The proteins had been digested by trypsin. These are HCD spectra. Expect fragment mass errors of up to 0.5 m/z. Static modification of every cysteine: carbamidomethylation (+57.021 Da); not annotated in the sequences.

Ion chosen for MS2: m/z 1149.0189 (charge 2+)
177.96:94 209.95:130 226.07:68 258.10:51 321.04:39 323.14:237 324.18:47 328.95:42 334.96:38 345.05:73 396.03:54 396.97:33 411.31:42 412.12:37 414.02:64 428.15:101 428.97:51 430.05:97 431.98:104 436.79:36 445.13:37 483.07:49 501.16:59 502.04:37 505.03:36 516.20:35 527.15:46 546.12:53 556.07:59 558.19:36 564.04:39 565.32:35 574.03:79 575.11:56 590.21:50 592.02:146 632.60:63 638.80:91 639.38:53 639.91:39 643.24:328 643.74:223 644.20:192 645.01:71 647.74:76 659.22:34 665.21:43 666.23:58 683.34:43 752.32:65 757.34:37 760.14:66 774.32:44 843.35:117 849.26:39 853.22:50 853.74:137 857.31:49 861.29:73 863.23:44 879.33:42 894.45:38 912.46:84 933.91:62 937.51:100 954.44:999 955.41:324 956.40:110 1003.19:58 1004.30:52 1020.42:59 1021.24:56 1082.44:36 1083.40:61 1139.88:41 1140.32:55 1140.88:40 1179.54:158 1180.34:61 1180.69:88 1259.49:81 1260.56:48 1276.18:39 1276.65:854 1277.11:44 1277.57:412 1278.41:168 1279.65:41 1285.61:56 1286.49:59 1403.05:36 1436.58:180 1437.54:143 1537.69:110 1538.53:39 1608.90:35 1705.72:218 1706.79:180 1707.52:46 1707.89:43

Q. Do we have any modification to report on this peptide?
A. No, none.

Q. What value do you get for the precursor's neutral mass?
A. The calculation (m/z − 1.00728) × 2 returns 2296.023 Da.

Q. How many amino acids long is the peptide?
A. Its length is 21 residues.

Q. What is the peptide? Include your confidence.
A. CPSSCPATCPPKPPTCAPGVR - 0.99

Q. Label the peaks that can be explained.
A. y4+ at 428.15, y6+ +CA at 659.22, y8+ +PT at 857.31, y9+ +P at 954.44, y10+ +K at 1082.44, y11+ +P at 1179.54, y11++ at 590.21, y12+ +P at 1276.65, y12++ at 638.80, y13+ +C at 1436.58, y14+ +T at 1537.69, y16+ +PA at 1705.72, y16++ at 853.74, y19++ +SSC at 1020.42, b2+ +CP at 258.10, b3+ +S at 345.05, b4+ +S at 431.98, b5+ +C at 592.02, b7+ +PA at 760.14, b8+ +T at 861.29, b9+ +C at 1021.24, y12-NH3+ at 1259.49, b4-H2O+ at 414.02, b5-H2O+ at 574.03, b8-H2O+ at 843.35, b9-H2O+ at 1003.19, a5+ at 564.04, prec-H2O++ at 1139.88, y9+ isotope at 955.41, y11+ isotope at 1180.34, y12-NH3+ isotope at 1260.56, y13+ isotope at 1437.54, y14+ isotope at 1538.53, y16+ isotope at 1706.79